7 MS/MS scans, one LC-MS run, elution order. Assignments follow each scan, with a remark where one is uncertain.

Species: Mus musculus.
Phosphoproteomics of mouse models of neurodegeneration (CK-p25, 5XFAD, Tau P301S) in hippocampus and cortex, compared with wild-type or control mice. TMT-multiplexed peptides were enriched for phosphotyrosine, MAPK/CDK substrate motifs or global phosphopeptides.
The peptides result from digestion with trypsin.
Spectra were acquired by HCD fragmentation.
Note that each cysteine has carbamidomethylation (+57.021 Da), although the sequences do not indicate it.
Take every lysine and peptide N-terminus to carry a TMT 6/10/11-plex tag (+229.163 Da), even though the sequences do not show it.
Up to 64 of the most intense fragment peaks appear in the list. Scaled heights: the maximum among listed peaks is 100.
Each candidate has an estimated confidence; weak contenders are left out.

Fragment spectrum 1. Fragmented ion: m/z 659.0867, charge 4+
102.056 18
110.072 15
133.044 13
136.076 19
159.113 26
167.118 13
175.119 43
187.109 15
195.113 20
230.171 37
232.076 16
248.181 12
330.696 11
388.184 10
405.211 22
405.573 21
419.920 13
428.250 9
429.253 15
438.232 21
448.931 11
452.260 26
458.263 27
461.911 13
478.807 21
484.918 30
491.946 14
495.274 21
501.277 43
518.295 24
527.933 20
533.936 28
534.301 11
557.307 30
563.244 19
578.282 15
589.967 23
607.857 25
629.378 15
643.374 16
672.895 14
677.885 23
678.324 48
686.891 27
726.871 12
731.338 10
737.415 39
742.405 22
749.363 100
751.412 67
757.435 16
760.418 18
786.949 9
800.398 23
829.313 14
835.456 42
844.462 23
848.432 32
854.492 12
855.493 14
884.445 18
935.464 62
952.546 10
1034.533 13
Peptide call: S[Phospho]RKGSSGNASEVSVACLTER - 50%; alternatively SRKGS[Phospho]SGNASEVSVACLTER - 45%; alternatively SRKGSS[Phospho]GNASEVSVACLTER - 5%
Positional isomers that this scan does not fully resolve.
Peak labels (best match): 175.119 (y1) | 405.211 (y3) | 518.295 (y4) | 678.324 (y5) | 749.363 (y6) | 848.432 (y7) | 935.464 (y8) | 1034.533 (y9) | 438.232 (b8+++) | 461.911 (b9+++) | 800.398 (b11++) | 533.936 (b11+++) | 388.184 (y3-NH3) | 478.807 (b5-H3PO4++) | 607.857 (b8-H3PO4++) | 643.374 (b9-H3PO4++) | 686.891 (b10-H3PO4++) | 726.871 (b10-H2O++) | 751.412 (b11-H3PO4++) | 844.462 (b13-H3PO4++) | 884.445 (b13-H2O++) | 159.113 (internal VS-CO) | 187.109 (internal VS) | 232.076 (internal AC) | 102.056 (E immonium) | 133.044 (C(cam) immonium) | 230.171 (tag ion)

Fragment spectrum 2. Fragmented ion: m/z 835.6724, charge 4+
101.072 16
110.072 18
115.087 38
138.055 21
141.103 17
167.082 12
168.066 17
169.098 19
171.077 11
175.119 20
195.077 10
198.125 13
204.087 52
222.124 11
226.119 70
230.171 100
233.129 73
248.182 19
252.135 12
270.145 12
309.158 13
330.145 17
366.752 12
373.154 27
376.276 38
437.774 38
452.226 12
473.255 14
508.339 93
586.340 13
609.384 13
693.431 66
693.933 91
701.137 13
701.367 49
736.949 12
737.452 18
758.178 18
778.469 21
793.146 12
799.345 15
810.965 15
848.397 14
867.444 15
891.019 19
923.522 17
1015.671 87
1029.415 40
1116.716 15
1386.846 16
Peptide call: SS[Phospho]SLDM[Oxidation]TPYSTPQM[Oxidation]SPATTPANKK - 40%; alternatively SSS[Phospho]LDM[Oxidation]TPYSTPQM[Oxidation]SPATTPANKK - 35%; alternatively S[Phospho]SSLDM[Oxidation]TPYSTPQM[Oxidation]SPATTPANKK - 15%
Positional isomers that this scan does not fully resolve.
Peak labels (best match): 376.276 (y1) | 1015.671 (y5) | 508.339 (y5++) | 1116.716 (y6) | 609.384 (y7++) | 693.431 (y9++) | 736.949 (y10++) | 799.345 (b5) | 473.255 (b3-H3PO4) | 586.340 (b4-H3PO4) | 701.367 (b5-H3PO4) | 848.397 (b6-H3PO4) | 1029.415 (b7-H2O) | 252.135 (internal PAT-H2O) | 270.145 (internal PAT) | 373.154 (internal PQM[Oxidation]) | 101.072 (Q immonium) | 230.171 (tag ion) | 693.933 (y9++ 13C) | 737.452 (y10++ 13C)

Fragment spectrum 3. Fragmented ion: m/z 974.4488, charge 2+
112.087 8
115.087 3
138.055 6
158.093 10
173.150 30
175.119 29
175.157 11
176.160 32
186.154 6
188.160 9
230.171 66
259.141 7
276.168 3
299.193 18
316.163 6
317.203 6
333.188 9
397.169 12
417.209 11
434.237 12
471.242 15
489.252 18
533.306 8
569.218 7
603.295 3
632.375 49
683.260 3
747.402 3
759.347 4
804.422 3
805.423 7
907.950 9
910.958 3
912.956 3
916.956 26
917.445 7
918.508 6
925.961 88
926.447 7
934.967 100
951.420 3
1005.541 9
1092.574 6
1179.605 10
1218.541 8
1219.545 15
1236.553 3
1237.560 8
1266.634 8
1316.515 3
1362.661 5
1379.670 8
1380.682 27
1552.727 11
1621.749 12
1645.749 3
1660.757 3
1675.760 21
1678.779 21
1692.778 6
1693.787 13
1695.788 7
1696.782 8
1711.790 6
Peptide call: S[Phospho]GDNSSSSLGDVVTGTR - 98%
Molecular formula: C71[13C]4H128N22[15N]O35P
Precursor mass error: +2.3 ppm
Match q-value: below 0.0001
Peak labels: 175.119 (y1) | 276.168 (y2) | 333.188 (y3) | 434.237 (y4) | 533.306 (y5) | 632.375 (y6) | 747.402 (y7) | 804.422 (y8) | 1379.670 (y14) | 397.169 (b1) | 569.218 (b3) | 683.260 (b4) | 1316.515 (b11) | 158.093 (y1-NH3) | 259.141 (y2-NH3) | 316.163 (y3-NH3) | 417.209 (y4-NH3) | 1362.661 (y14-NH3) | 471.242 (b3-H3PO4) | 759.347 (b6-H3PO4) | 1218.541 (b11-H3PO4) | 112.087 (R-NH3 immonium) | 230.171 (tag ion)

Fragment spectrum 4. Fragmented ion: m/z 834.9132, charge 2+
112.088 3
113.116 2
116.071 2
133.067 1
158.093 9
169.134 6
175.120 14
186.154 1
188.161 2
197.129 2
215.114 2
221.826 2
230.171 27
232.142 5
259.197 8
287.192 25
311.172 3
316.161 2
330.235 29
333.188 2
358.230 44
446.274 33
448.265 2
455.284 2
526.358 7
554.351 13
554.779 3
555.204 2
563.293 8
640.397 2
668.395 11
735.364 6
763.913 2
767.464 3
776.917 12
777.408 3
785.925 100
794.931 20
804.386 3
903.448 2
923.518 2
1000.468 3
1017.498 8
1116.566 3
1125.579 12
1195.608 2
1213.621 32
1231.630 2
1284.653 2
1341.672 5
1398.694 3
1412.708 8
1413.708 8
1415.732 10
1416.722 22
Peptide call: GAPVNVS[Phospho]SSDLTGR - 95%
Molecular formula: C63[13C]4H115N19[15N]O27P
Precursor mass error: +2.1 ppm
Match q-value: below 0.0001
Peak labels: 175.120 (y1) | 232.142 (y2) | 333.188 (y3) | 446.274 (y4) | 735.364 (y7) | 287.192 (b1) | 358.230 (b2) | 455.284 (b3) | 554.351 (b4) | 668.395 (b5) | 767.464 (b6) | 158.093 (y1-NH3) | 215.114 (y2-NH3) | 316.161 (y3-NH3) | 804.386 (y8-H3PO4) | 903.448 (y9-H3PO4) | 1017.498 (y10-H3PO4) | 1116.566 (y11-H3PO4) | 1213.621 (y12-H3PO4) | 1284.653 (y13-H3PO4) | 923.518 (b8-H3PO4) | 1125.579 (b10-H3PO4) | 259.197 (a1) | 330.235 (a2) | 526.358 (a4) | 640.397 (a5) | 785.925 (p-H3PO4++) | 169.134 (internal PV-CO) | 197.129 (internal PV) | 311.172 (internal PVN) | 112.088 (R-NH3 immonium) | 230.171 (tag ion)

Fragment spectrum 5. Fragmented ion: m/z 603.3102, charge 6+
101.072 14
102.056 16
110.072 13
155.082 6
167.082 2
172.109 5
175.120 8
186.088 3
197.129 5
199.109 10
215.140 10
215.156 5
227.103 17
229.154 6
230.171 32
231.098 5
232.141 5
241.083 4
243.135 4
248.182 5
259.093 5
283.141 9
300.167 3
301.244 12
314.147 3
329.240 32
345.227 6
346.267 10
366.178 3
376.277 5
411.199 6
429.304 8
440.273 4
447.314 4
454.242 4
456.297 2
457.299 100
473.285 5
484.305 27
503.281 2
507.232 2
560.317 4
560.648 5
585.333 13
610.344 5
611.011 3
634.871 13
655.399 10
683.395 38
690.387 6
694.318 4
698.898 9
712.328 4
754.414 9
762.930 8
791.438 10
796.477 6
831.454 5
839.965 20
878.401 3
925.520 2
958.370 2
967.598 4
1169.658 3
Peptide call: VQPEIEELDRS[Phospho]PSM[Oxidation]PGQQVSDKHQLGR - 85%; alternatively VQPEIEELDRSPS[Phospho]M[Oxidation]PGQQVSDKHQLGR - 10%
Positional isomers that this scan does not fully resolve.
Molecular formula: C144[13C]8H251N42[15N]2O53PS
Precursor mass error: +5.8 ppm
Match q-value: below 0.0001
Peak labels (best match): 175.120 (y1) | 232.141 (y2) | 345.227 (y3) | 473.285 (y4) | 610.344 (y5) | 967.598 (y6) | 484.305 (y6++) | 1169.658 (y8) | 585.333 (y8++) | 634.871 (y9++) | 698.898 (y10++) | 762.930 (y11++) | 791.438 (y12++) | 839.965 (y13++) | 560.317 (y13+++) | 329.240 (b1) | 457.299 (b2) | 683.395 (b4) | 796.477 (b5) | 925.520 (b6) | 690.387 (y10-NH3++) | 831.454 (y13-NH3++) | 440.273 (b2-NH3) | 301.244 (a1) | 429.304 (a2) | 655.399 (a4) | 155.082 (internal PG) | 186.088 (internal GQ) | 199.109 (internal PE-CO) | 215.140 (internal EI-CO) | 227.103 (internal PE) | 231.098 (internal EE-CO) | 241.083 (internal EE-H2O) | 243.135 (internal EI) | 259.093 (internal EE) | 283.141 (internal PGQ) | 314.147 (internal GQQ) | 411.199 (internal PGQQ) | 101.072 (Q immonium) | 102.056 (E immonium) | 110.072 (H immonium) | 230.171 (tag ion) | 560.648 (y13+++ 13C)

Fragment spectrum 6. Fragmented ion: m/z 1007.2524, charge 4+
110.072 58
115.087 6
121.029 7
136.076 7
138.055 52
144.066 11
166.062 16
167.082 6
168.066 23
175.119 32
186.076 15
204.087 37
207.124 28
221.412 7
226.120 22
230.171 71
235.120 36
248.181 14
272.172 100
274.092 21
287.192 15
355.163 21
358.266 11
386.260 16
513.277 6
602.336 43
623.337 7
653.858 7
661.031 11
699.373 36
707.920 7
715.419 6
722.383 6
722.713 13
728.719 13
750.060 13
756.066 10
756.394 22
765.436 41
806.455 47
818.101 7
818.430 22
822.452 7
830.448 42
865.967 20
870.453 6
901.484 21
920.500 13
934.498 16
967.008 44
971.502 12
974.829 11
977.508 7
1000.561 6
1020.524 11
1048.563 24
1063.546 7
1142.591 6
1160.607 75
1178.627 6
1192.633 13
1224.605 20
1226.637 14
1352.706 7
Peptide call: GVTDLDAVGKDGGSHIDSTVSPHPQEPM[Oxidation]LTAS[Phospho]PR - 90%; alternatively GVTDLDAVGKDGGSHIDSTVSPHPQEPM[Oxidation]LT[Phospho]ASPR - 10%
Positional isomers that this scan does not fully resolve.
Molecular formula: C162[13C]8H276N45[15N]2O61PS
Precursor mass error: +4.9 ppm
Peak labels (best match): 175.119 (y1) | 272.172 (y2) | 287.192 (b1) | 386.260 (b2) | 602.336 (b4) | 715.419 (b5) | 830.448 (b6) | 901.484 (b7) | 1000.561 (b8) | 707.920 (b10++) | 765.436 (b11++) | 822.452 (b13++) | 865.967 (b14++) | 934.498 (b15++) | 623.337 (b15+++) | 661.031 (b16+++) | 1048.563 (b17++) | 699.373 (b17+++) | 1142.591 (b19++) | 1352.706 (b23++) | 513.277 (y5-H3PO4) | 870.453 (y8-H3PO4) | 1224.605 (y11-H3PO4) | 1226.637 (b21-H2O++) | 358.266 (a2) | 207.124 (internal PH-CO) | 226.120 (internal PQ) | 235.120 (internal PH) | 355.163 (internal PQE) | 110.072 (H immonium) | 230.171 (tag ion)

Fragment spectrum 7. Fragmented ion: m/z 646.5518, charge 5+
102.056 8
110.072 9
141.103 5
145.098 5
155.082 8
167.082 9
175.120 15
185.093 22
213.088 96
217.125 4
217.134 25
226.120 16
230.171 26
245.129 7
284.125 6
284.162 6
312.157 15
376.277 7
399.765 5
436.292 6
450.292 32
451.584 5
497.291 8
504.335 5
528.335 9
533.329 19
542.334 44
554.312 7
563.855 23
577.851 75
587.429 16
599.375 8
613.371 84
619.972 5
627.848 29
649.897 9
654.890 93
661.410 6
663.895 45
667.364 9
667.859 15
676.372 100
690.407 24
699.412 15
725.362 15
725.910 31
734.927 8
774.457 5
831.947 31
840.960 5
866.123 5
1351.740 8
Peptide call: KPNTPSAATAAPDVPFNS[Phospho]TGSFKR - 40%; alternatively KPNTPSAATAAPDVPFNSTGS[Phospho]FKR - 30%; alternatively KPNTPSAATAAPDVPFNST[Phospho]GSFKR - 25%
Positional isomers that this scan does not fully resolve.
Peak labels (best match): 175.120 (y1) | 725.362 (y10++) | 587.429 (b1) | 399.765 (b3++) | 450.292 (b4++) | 542.334 (b6++) | 577.851 (b7++) | 613.371 (b8++) | 663.895 (b9++) | 699.412 (b10++) | 734.927 (b11++) | 497.291 (y7-H3PO4++) | 554.312 (y8-H3PO4++) | 627.848 (y9-H3PO4++) | 1351.740 (y10-H3PO4) | 676.372 (y10-H3PO4++) | 831.947 (y13-H3PO4++) | 533.329 (b6-H2O++) | 654.890 (b9-H2O++) | 690.407 (b10-H2O++) | 774.457 (b12-H2O++) | 167.082 (internal PS-H2O) | 185.093 (internal PS) | 213.088 (internal PD) | 217.134 (internal PF-CO) | 245.129 (internal PF) | 284.125 (internal APD) | 312.157 (internal PDV) | 230.171 (tag ion)